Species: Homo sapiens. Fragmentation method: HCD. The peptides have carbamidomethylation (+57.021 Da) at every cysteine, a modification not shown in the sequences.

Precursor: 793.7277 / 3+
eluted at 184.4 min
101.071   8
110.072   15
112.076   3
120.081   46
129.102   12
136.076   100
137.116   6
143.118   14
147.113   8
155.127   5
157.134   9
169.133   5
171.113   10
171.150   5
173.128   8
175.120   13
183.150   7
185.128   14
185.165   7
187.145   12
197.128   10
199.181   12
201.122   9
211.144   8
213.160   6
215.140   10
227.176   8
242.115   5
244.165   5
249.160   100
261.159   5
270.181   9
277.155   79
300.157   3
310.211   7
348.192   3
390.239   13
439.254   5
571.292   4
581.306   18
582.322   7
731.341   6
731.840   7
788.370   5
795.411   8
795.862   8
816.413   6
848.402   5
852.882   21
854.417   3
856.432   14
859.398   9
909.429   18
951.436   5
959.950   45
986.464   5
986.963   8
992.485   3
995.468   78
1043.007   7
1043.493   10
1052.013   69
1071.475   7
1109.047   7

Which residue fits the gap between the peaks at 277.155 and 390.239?
Here the gap is 113.084, a match for leucine or isoleucine (L/I) with its residue mass of 113.084.

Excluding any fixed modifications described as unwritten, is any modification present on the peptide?
No, nothing to report.

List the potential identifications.
#1 YLIATLNESFRPDYDFSTAR (prob. 99%)

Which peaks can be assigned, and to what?
120.081 (immonium F), 136.076 (immonium Y), 157.134 (int(IA-CO)), 175.120 (y1), 185.128 (int(IA)), 187.145 (int(TL-CO)), 197.128 (int(TL-H2O)), 199.181 (int(LI-CO)), 215.140 (int(TL)), 227.176 (int(LI)), 249.160 (a2), 277.155 (b2), 390.239 (b3), 581.306 (y5), 731.341 (y12^2+), 731.840 (y12^2+ isotope), 795.862 (y13^2+), 852.882 (y14^2+), 859.398 (y7), 909.429 (y15^2+), 951.436 (y16-NH3^2+), 959.950 (y16^2+), 986.464 (y17-H2O^2+), 986.963 (y17-NH3^2+), 995.468 (y17^2+), 1043.007 (y18-H2O^2+), 1043.493 (y18-NH3^2+), 1052.013 (y18^2+), 1071.475 (y9)

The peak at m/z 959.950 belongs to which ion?
m/z 959.950 corresponds to y16^2+, i.e. the last 16 residues (TLNESFRPDYDFSTAR), charge 2+.

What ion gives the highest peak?
m/z: 249.160 | Ion: a2 | Description: the first 2 residues (YL), charge 1+, minus CO